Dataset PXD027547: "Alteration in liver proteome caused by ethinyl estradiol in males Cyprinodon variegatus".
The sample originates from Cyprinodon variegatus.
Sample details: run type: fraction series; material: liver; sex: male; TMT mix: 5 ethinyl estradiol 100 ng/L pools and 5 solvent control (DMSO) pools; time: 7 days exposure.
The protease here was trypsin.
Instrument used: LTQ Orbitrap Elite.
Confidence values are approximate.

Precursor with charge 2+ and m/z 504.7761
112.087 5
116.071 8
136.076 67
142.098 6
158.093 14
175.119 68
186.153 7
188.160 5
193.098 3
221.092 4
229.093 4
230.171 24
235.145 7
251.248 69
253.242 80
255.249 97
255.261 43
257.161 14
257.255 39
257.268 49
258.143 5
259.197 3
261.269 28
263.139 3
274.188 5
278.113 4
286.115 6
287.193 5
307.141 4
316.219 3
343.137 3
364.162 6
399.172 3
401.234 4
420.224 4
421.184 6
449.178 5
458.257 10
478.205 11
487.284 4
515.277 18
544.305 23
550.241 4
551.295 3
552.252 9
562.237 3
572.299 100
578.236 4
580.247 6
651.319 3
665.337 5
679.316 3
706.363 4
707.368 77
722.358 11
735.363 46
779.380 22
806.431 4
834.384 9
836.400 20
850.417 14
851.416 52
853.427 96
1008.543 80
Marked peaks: y1 (175.119), y2 (274.188), y5 (551.295), y7 (665.337), y8 (722.358), b1 (287.193), b3 (401.234), b4 (458.257), b5 (515.277), b6 (572.299), b7 (735.363), y1-17 (158.093), y2-17 (257.161), y3-17 (420.224), a1 (259.197), a2 (316.219), a5 (487.284), a6 (544.305), a7 (707.368), parent (1008.543), int. GGGG (229.093), int. GGY (278.113), immonium R-17 (112.087), immonium Y (136.076), cleaved tag (230.171)
Top candidate: [+229.1629]-GGGGGGYVR
P(correct): 99%
PTMs: a TMT 6/10/11-plex tag on the N-terminus
Formula: C40[13C]4H70N13[15N]O13
Calculated monoisotopic mass: 1007.5351 Da
Mass error: +2.5 ppm
From protein: ATPase inhibitor, mitochondrial (A0A3Q2D9N0)
Location: 35-43
Measured neutral mass: 1007.538 Da
Stretches of unproven order: none